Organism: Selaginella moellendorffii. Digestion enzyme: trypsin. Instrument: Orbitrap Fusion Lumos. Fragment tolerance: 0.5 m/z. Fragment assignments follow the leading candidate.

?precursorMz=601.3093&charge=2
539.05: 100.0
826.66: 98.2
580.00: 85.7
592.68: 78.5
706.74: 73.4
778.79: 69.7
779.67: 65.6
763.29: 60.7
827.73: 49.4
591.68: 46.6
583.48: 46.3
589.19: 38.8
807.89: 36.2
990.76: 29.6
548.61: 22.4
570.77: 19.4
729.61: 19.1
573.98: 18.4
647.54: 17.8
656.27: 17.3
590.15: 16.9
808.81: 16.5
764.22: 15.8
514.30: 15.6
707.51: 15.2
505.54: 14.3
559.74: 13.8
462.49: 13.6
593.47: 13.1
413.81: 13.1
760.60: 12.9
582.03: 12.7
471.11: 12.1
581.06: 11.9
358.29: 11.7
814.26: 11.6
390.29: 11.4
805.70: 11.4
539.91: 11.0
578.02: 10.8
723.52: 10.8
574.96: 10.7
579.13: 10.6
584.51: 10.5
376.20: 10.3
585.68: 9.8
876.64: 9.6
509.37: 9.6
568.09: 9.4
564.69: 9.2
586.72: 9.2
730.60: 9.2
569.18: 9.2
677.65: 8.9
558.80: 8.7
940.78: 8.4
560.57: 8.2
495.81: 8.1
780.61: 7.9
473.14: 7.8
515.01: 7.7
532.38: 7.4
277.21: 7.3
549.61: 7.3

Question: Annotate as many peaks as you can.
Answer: y8 = 826.66, y8++ = 413.81, y10++ = 514.30, b4 = 376.20, b5 = 473.14, b4-H2O = 358.29, precursor-H2O++ = 592.68, y8 isotope = 827.73

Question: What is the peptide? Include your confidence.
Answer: SSSNPPGIDVTK
Chance of being right: 0.95

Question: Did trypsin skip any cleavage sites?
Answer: No, none.

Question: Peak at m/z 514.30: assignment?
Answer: m/z 514.30 is assigned as y10++, that is, the last 10 residues (SNPPGIDVTK), charge 2+.

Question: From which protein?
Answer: HP domain-containing protein (SELMODRAFT_235997, D8T3Y5), residues 869 to 880 (other genes whose proteins hold it: 1).

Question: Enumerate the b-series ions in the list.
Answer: b4 and b5.